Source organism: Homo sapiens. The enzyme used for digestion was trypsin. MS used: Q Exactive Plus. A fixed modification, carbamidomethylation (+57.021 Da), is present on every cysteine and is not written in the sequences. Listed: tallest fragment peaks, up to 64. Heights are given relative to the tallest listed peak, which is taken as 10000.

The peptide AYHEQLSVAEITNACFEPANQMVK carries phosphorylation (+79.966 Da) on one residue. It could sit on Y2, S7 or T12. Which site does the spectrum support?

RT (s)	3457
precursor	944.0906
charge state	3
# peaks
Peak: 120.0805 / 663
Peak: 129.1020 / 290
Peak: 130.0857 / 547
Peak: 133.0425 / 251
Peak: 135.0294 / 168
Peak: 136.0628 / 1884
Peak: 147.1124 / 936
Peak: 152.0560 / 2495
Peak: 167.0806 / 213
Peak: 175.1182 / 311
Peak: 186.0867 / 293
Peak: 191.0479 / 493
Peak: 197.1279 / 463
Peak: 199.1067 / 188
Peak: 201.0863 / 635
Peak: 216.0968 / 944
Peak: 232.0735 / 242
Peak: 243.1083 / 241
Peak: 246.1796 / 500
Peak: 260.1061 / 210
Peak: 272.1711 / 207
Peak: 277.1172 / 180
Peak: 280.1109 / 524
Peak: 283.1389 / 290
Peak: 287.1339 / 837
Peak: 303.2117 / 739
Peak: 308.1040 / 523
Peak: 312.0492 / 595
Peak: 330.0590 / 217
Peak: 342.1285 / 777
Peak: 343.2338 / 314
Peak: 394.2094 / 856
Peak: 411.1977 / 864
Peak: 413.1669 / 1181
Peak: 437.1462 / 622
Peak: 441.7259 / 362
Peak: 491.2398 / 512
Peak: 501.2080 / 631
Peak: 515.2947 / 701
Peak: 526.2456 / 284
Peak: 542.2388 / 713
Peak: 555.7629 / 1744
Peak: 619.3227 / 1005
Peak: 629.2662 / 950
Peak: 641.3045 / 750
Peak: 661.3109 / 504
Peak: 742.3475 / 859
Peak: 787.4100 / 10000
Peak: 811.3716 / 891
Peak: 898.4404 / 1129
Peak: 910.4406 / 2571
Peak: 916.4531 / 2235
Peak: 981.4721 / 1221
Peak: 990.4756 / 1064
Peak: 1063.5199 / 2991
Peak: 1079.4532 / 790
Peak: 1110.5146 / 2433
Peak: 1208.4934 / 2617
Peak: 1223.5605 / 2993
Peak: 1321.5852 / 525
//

Supporting ion data: b_4 at 501.2080, b_5 at 629.2662 and b_6 at 742.3475. Fit: S7, not Y2. Checked against b_9 at 1079.4532, b_10 at 1208.4934 and b_11 at 1321.5852: S7 fits, no fit for T12. The site is S7: AYHEQLS[+79.9663]VAEITNACFEPANQMVK.

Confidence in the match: confident, 99%
Ion assignments:
y_7: 787.41
y_10: 1223.56
y_9: 1063.52
b_10: 1208.49
b_8-98: 910.44
b_10-98: 1110.51
y_8: 916.45
b_10-98(2+): 555.76
b_9-98: 981.47
y_8-18: 898.44
y_5: 619.32
b_5: 629.27
internal-TN: 216.10
y_1: 147.11
b_7-98: 811.37
internal-PANQ: 411.20
b_6: 742.35
y_7(2+): 394.21
internal-TNA: 287.13
b_9: 1079.45
internal-PANQMV: 641.30
internal-PANQM: 542.24
imm(F): 120.08
internal-AE: 201.09
b_4: 501.21
internal-CFE: 437.15
y_1-17: 130.09
b_11: 1321.59
internal-CF-28: 280.11
internal-CF: 308.10
b_9-98(2+): 491.24
y_2: 246.18
internal-NA: 186.09
y_1-18: 129.10
internal-PAN: 283.14
imm(C(cam)): 133.04
internal-AC: 232.07
internal-NQ: 243.11
internal-QM: 260.11
internal-FE: 277.12